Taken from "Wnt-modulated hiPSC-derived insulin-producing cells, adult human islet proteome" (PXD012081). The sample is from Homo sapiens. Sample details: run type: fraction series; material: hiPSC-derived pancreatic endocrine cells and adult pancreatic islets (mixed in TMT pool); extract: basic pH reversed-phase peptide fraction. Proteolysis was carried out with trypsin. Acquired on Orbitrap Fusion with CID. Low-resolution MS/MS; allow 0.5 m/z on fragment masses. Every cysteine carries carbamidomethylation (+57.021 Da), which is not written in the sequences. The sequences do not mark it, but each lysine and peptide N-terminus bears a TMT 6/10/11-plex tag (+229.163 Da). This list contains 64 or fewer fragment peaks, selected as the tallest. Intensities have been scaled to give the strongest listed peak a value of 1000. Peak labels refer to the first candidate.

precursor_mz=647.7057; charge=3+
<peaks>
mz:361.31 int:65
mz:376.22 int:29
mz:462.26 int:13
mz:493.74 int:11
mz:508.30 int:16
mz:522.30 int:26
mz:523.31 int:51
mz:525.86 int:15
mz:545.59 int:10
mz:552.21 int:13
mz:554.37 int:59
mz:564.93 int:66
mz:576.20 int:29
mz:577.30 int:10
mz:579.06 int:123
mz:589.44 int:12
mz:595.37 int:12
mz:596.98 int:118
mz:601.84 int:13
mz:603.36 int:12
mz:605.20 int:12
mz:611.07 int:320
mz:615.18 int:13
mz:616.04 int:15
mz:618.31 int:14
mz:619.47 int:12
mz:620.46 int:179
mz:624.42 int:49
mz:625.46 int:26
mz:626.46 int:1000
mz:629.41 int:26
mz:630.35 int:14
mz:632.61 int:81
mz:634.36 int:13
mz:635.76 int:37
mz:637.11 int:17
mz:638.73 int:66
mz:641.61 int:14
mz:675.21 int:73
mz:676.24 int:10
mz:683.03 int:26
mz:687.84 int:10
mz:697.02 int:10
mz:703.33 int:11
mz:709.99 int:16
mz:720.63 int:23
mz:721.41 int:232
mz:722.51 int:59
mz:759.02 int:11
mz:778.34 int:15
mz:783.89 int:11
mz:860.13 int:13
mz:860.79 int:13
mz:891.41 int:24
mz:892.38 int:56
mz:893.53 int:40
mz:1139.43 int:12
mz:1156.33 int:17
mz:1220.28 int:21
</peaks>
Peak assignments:
ion	m/z
y1 +K	376.22
y2 +F	523.31
y3 +T	624.42
y4 +P	721.41
y4^2	361.31
y6 +GL	891.41
b8^2	554.37
b9^2 +L	611.07
b3-NH3	629.41
y3 13C	625.46
y4 13C	722.51
Peptide call: RYPLSGM[Oxidation]GLPTFK
How sure: 0.99
PTMs: oxidation on M7; Molecular formula: C84[13C]8H147N19[15N]2O22S; Share of listed intensity explained: 28%; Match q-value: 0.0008; Species: Homo sapiens; Measured neutral mass: 1940.095 Da; Order not fixed by the main ion series: R1-M7